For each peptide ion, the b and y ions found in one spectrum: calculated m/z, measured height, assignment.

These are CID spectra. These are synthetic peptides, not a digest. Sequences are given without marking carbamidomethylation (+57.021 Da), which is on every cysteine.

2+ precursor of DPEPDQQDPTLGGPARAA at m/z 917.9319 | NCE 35
317.193	1	y3
342.130	5	b3
439.182	2	b4
455.759	2	y10(2+)
485.283	5	y5
542.305	10	y6
554.209	3	b5
599.326	26	y7
682.268	5	b6
712.410	9	y8
747.371	100	y15(2+)
810.326	13	b7
811.892	10	y16(2+)
813.458	3	y9
837.890	13	b16(2+)
860.418	15	y17(2+)
873.408	28	b17(2+)
910.510	27	y10
925.353	2	b8
1025.537	18	y11
1123.454	5	b10
1153.596	9	y12
1236.538	11	b11
1281.655	10	y13
1293.559	4	b12
1350.581	2	b13
1396.682	2	y14
1493.734	15	y15
1518.671	2	b15

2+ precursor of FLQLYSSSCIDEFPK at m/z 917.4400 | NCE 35
261.160	1	b2
389.218	17	b3
391.234	20	y3
502.302	15	b4
520.277	8	y4
635.304	23	y5
665.366	24	b5
666.792	9	y11(2+)
748.388	9	y6
752.398	13	b6
787.364	25	y13(2+)
839.430	8	b7
843.906	2	y14(2+)
908.418	30	y7
926.462	3	b8
995.450	38	y8
1082.482	44	y9
1086.492	3	b9
1169.514	100	y10
1199.577	9	b10
1314.604	11	b11
1332.578	52	y11
1443.646	20	b12
1445.662	23	y12
1573.720	7	y13
1590.714	20	b13

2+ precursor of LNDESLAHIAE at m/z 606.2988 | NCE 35
219.098	12	y2
228.134	16	b2
270.642	6	y5(2+)
332.182	7	y3
343.161	14	b3
370.701	2	y7(2+)
435.222	3	y8(2+)
440.712	6	b8(2+)
469.241	30	y4
472.204	18	b4
492.735	7	y9(2+)
497.254	29	b9(2+)
532.772	100	b10(2+)
540.278	43	y5
549.757	8	y10(2+)
559.236	10	b5
653.362	20	y6
672.320	10	b6
740.394	46	y7
743.357	9	b7
869.436	21	y8
880.416	22	b8
984.463	71	y9
993.500	41	b9
1064.537	73	b10
1098.506	11	y10

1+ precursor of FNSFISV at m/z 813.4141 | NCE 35
262.119	4	b2
318.202	1	y3
349.151	14	b3
465.271	3	y4
496.219	17	b4
552.303	7	y5
609.303	100	b5
696.335	30	b6

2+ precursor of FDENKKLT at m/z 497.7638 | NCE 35
233.150	6	y2
245.173	2	y4(2+)
263.103	15	b2
302.195	1	y5(2+)
361.245	4	y3
366.716	15	y6(2+)
381.693	3	b6(2+)
392.145	3	b3
424.230	42	y7(2+)
438.235	100	b7(2+)
489.340	35	y4
506.188	2	b4
603.382	7	y5
634.283	4	b5
732.425	11	y6
762.378	14	b6
847.452	3	y7
875.462	6	b7

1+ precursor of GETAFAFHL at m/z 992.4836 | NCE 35
416.229	15	y3
487.266	10	y4
506.225	3	b5
577.262	8	b6
634.335	11	y5
705.372	6	y6
724.330	10	b7
806.420	17	y7
861.389	100	b8

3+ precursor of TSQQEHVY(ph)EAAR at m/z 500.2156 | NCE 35
175.119	4	y1
189.087	24	b2
246.156	7	y2
317.193	8	y3
345.136	3	y5(2+)
356.156	4	b6(2+)
394.671	24	y6(2+)
405.691	12	b7(2+)
445.204	9	b4
446.236	13	y4
463.200	34	y7(2+)
527.206	3	b8(2+)
527.721	31	y8(2+)
574.247	8	b5
591.727	37	b9(2+)
627.245	8	b10(2+)
655.780	46	y10(2+)
662.764	1	b11(2+)
689.265	22	y5
699.296	100	y11(2+)
711.306	9	b6
788.334	5	y6
810.374	2	b7
925.393	2	y7

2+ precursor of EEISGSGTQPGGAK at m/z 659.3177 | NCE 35
218.150	1	y2
259.092	10	b2
275.171	2	y3
332.193	2	y4
372.177	7	b3
429.246	100	y5
430.217	14	y10(2+)
459.209	3	b4
473.733	8	y11(2+)
516.230	2	b5
530.275	24	y12(2+)
557.304	16	y6
594.796	2	y13(2+)
603.262	10	b6
715.373	34	y8
761.331	3	b8
802.405	17	y9
859.427	31	y10
889.390	19	b9
946.459	40	y11
1059.543	8	y12
1171.523	2	b13

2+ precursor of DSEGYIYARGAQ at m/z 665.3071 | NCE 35
218.114	1	y2
275.135	8	y3
332.109	3	b3
389.130	4	b4
389.714	1	y7(2+)
431.236	36	y4
471.246	1	y8(2+)
499.756	2	y9(2+)
502.273	57	y5
552.194	39	b5
556.754	2	b10(2+)
564.278	12	y10(2+)
592.273	15	b11(2+)
607.794	6	y11(2+)
778.421	100	y7
828.341	25	b7
899.378	20	b8
941.484	14	y8
998.505	22	y9
1055.479	32	b9
1112.501	6	b10
1127.548	1	y10
1183.538	62	b11

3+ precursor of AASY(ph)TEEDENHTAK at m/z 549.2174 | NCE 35
319.198	2	y3
350.175	2	y6(2+)
407.688	4	y7(2+)
456.257	2	y4
472.209	3	y8(2+)
473.143	1	b4
570.299	2	y5
587.255	7	y10(2+)
699.342	3	y6
703.233	1	b6
708.769	11	y11(2+)
752.285	100	y12(2+)
787.804	11	y13(2+)
814.369	3	y7

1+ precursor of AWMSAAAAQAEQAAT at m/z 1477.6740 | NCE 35
618.270	2	b6
689.308	6	b7
718.337	3	y7
760.345	12	b8
789.374	2	y8
860.411	2	y9
888.403	11	b9
931.448	3	y10
959.440	22	b10
1088.483	24	b11
1089.517	5	y12
1216.542	38	b12
1220.558	2	y13
1287.579	100	b13
1358.616	100	b14

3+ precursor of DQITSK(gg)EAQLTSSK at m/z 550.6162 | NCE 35
244.093	20	b2
321.177	4	y3
332.187	1	y6(2+)
357.177	8	b3
367.706	2	y7(2+)
422.225	9	y4
432.227	1	y8(2+)
458.225	6	b4
458.722	2	b7(2+)
494.241	5	b8(2+)
535.309	11	y5
558.270	1	b9(2+)
596.812	8	y10(2+)
614.812	4	b10(2+)
647.336	67	y11(2+)
663.367	10	y6
665.336	3	b11(2+)
703.878	100	y12(2+)
734.404	5	y7
863.447	2	y8

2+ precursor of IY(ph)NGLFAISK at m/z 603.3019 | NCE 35
234.145	22	y2
347.229	14	y3
357.121	51	b2
418.266	23	y4
425.245	1	y8(2+)
471.164	17	b3
528.185	12	b4
546.760	3	y9(2+)
565.334	42	y5
641.269	11	b5
678.419	10	y6
735.440	37	y7
788.338	6	b6
849.483	100	y8
859.375	14	b7
972.459	12	b8
1059.491	3	b9
1092.513	27	y9

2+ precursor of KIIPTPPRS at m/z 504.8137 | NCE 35
242.186	3	b2
327.682	10	y6(2+)
355.270	26	b3
384.224	7	y7(2+)
452.323	2	b4
456.257	5	y4
553.371	1	b5
557.304	3	y5
654.357	100	y6
767.441	25	y7
880.525	12	y8